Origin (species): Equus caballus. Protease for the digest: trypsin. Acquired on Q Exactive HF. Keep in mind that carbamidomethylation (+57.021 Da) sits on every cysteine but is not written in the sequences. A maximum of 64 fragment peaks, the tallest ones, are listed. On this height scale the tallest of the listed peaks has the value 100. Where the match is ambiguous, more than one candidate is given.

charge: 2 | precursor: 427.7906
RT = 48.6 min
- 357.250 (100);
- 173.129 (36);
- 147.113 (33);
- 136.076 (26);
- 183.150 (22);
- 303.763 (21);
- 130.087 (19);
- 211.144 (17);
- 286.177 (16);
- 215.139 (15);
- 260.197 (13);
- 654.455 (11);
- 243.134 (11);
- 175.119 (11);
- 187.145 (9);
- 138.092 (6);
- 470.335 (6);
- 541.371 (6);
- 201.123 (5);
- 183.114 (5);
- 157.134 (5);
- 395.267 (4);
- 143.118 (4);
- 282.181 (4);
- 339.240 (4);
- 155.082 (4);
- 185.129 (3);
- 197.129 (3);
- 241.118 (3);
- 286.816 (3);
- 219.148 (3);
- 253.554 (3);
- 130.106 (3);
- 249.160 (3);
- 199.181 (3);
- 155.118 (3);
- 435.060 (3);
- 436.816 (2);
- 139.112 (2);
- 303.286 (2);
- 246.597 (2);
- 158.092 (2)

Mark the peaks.
147.113 [y1], 260.197 [y2], 357.250 [y3], 470.335 [y4], 541.371 [y5], 654.455 [y6], 201.123 [b2], 130.087 [y1-NH3], 339.240 [y3-H2O], 183.114 [b2-H2O], 173.129 [a2], 157.134 [int LA-CO], 183.150 [int IP-CO], 185.129 [int LA], 187.145 [int TL-CO], 197.129 [int TL-H2O], 211.144 [int IP], 215.139 [int TL], 282.181 [int AIP], 286.177 [int TLA], 395.267 [int LAIP]

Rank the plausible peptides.
* VTLAIPLK	0.99

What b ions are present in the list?
b2.

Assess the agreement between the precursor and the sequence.
Theoretical m/z 427.7891; mass error +3.5 ppm.

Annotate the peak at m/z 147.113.
Assignment for m/z 147.113: y1, i.e. the last residue (K), charge 1+.

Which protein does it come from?
Integrin alpha-4 (ITGA4, A0A9L0S500), residues 764 to 771 (shared; other genes: 1).